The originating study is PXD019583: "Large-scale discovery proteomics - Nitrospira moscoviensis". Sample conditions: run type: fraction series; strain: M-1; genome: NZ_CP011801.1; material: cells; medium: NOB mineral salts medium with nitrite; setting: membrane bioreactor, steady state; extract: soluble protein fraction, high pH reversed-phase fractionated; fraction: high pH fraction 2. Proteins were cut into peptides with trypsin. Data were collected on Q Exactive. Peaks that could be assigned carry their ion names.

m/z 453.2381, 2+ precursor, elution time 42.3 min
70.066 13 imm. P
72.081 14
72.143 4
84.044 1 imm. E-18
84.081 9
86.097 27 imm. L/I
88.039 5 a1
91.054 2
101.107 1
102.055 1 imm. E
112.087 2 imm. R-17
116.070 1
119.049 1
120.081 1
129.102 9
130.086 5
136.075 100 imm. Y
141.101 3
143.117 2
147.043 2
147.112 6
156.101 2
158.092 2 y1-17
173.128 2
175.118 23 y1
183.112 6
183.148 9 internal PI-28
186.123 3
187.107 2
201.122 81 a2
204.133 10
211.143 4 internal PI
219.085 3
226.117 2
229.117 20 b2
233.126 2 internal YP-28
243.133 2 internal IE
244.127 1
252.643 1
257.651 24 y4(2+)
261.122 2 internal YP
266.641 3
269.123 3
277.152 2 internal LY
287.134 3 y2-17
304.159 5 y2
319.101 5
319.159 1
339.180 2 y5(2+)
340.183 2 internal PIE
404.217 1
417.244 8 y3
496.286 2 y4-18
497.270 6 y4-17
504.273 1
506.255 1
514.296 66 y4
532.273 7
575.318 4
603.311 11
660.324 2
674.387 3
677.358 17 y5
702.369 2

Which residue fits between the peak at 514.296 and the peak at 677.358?
A gap of 163.062 fits tyrosine (Y), residue mass 163.063.

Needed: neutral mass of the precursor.
Take the m/z, subtract 1.00728, multiply what remains by 2, and you get 904.462 Da.

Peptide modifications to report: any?
None to report.

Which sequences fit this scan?
DLYPIER (almost certain, 99%)